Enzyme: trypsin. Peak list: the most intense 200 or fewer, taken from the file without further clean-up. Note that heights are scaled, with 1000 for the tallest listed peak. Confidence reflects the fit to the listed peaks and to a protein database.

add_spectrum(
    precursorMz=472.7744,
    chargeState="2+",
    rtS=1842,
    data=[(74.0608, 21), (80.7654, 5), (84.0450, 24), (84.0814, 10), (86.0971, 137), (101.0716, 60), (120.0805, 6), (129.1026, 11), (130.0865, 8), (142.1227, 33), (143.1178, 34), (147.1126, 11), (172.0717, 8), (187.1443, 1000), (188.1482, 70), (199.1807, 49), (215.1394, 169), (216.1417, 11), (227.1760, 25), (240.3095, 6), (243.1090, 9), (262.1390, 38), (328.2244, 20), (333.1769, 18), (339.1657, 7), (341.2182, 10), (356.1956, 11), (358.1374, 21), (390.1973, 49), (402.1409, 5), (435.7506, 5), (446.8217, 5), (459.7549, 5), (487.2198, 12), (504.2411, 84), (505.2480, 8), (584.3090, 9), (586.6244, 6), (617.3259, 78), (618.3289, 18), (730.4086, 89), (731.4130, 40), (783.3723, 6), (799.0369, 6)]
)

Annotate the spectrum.
mz,ion
147.1126,y1 +K
262.1390,y2 +D
333.1769,y3 +A
390.1973,y4 +G
504.2411,y5 +N
617.3259,y6 +L
730.4086,y7 +L
215.1394,b2 +TI
328.2244,b3 +L
129.1026,y1-H2O
130.0865,y1-NH3
487.2198,y5-NH3
74.0608,a1
187.1443,a2
172.0717,int(NG)
199.1807,int(IL-CO)
227.1760,int(IL)
243.1090,int(NGA)
341.2182,int(LLN)
356.1956,int(LNGA)
358.1374,int(NGAD)
84.0814,immonium K-NH3
86.0971,immonium L/I
188.1482,a2 M+1
216.1417,b2 M+1
505.2480,y5 M+1
618.3289,y6 M+1
731.4130,y7 M+1

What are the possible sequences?
TILLNGADK, probability 99%

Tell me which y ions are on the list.
y1, y2, y3, y4, y5, y6 and y7.

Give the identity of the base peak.
m/z 187.1443 is a2: the first 2 residues (TI), charge 1+, minus CO.

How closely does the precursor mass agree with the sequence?
By calculation the m/z is 472.7742, which means an error of +0.4 ppm.